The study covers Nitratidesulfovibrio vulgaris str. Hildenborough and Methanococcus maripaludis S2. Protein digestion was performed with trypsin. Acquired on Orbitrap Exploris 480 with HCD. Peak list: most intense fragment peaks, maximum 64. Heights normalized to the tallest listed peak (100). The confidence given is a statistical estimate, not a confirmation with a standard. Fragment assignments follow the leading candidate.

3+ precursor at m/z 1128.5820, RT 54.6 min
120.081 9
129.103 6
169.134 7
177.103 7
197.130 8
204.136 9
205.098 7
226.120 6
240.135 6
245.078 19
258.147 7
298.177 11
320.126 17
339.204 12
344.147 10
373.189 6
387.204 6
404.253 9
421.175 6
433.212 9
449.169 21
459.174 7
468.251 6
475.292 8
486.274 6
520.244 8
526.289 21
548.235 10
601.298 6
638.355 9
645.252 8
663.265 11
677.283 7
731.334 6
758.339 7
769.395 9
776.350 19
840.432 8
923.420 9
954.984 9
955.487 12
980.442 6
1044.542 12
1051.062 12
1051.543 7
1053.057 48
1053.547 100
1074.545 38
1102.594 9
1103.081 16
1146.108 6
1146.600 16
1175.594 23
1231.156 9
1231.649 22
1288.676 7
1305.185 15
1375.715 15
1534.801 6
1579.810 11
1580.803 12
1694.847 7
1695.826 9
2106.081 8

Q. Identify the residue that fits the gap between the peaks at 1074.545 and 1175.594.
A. The distance between the peaks is 101.049, which fits the residue mass of threonine (T), 101.048.

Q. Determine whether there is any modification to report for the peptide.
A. No, there is none to report.

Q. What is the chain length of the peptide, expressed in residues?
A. It contains 32 residues.

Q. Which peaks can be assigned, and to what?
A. 120.081 -> F immonium; 129.103 -> y1-H2O+; 169.134 -> internal-VP-CO; 177.103 -> a2+; 197.130 -> internal-VP; 204.136 -> y2+; 205.098 -> b2+; 240.135 -> internal-GLS-H2O; 245.078 -> internal-DE; 258.147 -> internal-GLS; 298.177 -> internal-PVT; 320.126 -> b3+; 344.147 -> internal-DEV; 404.253 -> y4+; 421.175 -> a4+; 433.212 -> internal-DLFG; 449.169 -> b4+; 459.174 -> internal-DEVD; 475.292 -> y5+; 520.244 -> a5+; 526.289 -> internal-PVTLD; 548.235 -> b5+; 638.355 -> y6+; 645.252 -> b6-H2O+; 663.265 -> b6+; 758.339 -> b7-H2O+; 769.395 -> y7+; 776.350 -> b7+; 840.432 -> y8+; 923.420 -> b8+; 954.984 -> y18++; 955.487 -> y18++ isotope; 980.442 -> b9+; 1044.542 -> y20-NH3++; 1053.057 -> y20++; 1074.545 -> y10+; 1146.108 -> y22++; 1146.600 -> y22++ isotope; 1175.594 -> y11+; 1231.156 -> y24++; 1231.649 -> y24++ isotope; 1288.676 -> y12+; 1375.715 -> y13+; 1579.810 -> y15+; 1580.803 -> y15+ isotope; 1694.847 -> y16+

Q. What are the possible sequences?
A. GFDEVDLFGLSVPVTLDGFSITPHAMYASIGK
Reliability: 0.90
Other candidates: none found

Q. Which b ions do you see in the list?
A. b2, b3, b4, b5, b6, b7, b8 and b9.

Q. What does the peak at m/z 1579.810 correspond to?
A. You are looking at y15+ at m/z 1579.810, which corresponds to the last 15 residues (GFSITPHAMYASIGK), charge 1+.

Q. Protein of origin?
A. Porin (DVU_0273, Q72FE1, Nitratidesulfovibrio vulgaris), residues 212 to 243.

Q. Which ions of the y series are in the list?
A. y2, y4, y5, y6, y7, y8, y10, y11, y12, y13, y15, y16, y18, y20, y22 and y24.